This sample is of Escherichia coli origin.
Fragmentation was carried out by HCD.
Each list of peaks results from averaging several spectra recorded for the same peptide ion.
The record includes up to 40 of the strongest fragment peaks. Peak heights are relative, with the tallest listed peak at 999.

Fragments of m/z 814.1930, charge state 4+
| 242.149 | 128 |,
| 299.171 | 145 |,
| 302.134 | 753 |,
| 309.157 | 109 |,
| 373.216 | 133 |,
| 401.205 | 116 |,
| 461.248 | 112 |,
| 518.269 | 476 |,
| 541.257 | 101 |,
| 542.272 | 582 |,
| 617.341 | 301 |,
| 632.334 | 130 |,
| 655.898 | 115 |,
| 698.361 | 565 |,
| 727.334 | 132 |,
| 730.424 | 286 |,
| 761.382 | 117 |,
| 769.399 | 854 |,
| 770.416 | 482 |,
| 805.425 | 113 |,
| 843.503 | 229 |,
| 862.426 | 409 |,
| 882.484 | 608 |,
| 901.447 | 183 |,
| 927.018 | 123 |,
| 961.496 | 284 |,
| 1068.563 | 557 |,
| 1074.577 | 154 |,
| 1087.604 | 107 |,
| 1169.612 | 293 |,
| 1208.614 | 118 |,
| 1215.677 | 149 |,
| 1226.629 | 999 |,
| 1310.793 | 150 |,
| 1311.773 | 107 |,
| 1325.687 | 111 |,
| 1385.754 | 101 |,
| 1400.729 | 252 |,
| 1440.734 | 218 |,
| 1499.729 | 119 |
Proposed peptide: KVDIKPFAIQGLPMSVQPTQ(deam)LVTETLNER 0.45 / KVDIKPFAIQGLPMSVQ(deam)PTQLVTETLNER 0.35 / KVDIKPFAIQ(deam)GLPMSVQPTQLVTETLNER 0.10
Localization is not certain.
Organism: Escherichia coli
Fragment ions, assuming the first: {"y5": 632.334, "y6": 761.382, "y7": 862.426, "y8": 961.496, "y9": 1074.577, "b12": 1310.793, "b12^2+": 655.898, "b17^2+": 927.018, "y21-17^2+": 1169.612, "int. IQG": 299.171}